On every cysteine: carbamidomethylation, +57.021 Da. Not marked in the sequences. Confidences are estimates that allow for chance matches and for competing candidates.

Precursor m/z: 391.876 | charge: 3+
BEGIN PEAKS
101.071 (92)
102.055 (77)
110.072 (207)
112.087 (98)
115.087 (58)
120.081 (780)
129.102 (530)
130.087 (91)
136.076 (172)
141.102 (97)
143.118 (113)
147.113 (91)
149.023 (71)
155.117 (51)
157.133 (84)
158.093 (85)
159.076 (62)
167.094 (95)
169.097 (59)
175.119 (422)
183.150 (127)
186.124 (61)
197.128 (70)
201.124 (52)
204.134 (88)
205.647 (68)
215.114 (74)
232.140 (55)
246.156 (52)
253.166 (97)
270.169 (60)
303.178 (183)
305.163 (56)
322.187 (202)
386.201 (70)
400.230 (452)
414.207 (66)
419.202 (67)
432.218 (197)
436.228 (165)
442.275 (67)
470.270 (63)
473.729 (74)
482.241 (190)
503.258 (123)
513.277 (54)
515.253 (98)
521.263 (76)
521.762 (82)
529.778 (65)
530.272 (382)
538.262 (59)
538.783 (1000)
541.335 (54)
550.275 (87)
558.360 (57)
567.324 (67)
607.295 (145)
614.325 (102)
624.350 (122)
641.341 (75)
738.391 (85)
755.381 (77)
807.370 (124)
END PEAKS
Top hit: PLRAEGNNFR
Probability: 0.99
Not ruled out: nothing close
Modifications: none | Calculated mass: 1172.6051 Da | Explained intensity: 52% | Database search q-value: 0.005 | Residues the ladder does not order: A4-E5
Explained peaks:
| m/z | ion |
|---|---|
| 102.06 | immonium E |
| 112.09 | immonium R-NH3 |
| 120.08 | immonium F |
| 158.09 | y1-NH3 |
| 175.12 | y1 |
| 183.15 | a2 |
| 305.16 | y2-NH3 |
| 322.19 | y2 |
| 386.20 | precursor-NH3 3+ |
| 414.21 | RAEG internal |
| 419.20 | y3-NH3 |
| 436.23 | y3 |
| 470.27 | LRAE internal |
| 473.73 | y8-NH3 2+ |
| 482.24 | y8 2+ |
| 529.78 | y9-H2O 2+ |
| 530.27 | y9-NH3 2+ |
| 538.78 | y9 2+ |
| 550.28 | y4 |
| 567.32 | b5 |
| 607.30 | y5 |
| 624.35 | b6 |
| 738.39 | b7 |
| 807.37 | y7 |

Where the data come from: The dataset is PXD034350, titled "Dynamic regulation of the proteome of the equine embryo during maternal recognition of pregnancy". Sample species: Equus caballus. Experimental condition: material: embryo (conceptus). Enzyme used for proteolysis: trypsin. Acquired on Q Exactive HF with HCD.